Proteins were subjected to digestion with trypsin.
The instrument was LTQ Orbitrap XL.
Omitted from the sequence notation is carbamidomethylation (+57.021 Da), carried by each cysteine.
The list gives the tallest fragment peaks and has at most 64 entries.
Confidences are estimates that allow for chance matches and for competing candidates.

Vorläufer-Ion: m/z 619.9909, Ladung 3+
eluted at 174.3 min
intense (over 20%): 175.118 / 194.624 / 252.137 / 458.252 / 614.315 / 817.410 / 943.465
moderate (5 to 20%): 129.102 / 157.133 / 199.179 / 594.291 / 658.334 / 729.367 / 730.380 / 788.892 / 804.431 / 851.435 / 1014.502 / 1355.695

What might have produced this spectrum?
RMLQEAVDALLDN[Deamidated]GRR
Probability: 99%
Other contenders: none in contention

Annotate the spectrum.
y1 (175.118) | y3 2+ (194.624) | y4 2+ (252.137) | y8 2+ (458.252) | y15 2+ (851.435) | b5 (658.334) | b6 (729.367) | b8 (943.465) | b9 (1014.502) | b12 (1355.695) | prec-NH3 3+ (614.315)

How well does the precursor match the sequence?
Theoretical m/z 619.9915; mass error -1.0 ppm.

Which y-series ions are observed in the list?
y1, y3, y4, y8 and y15.

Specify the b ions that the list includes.
b5, b6, b8, b9 and b12.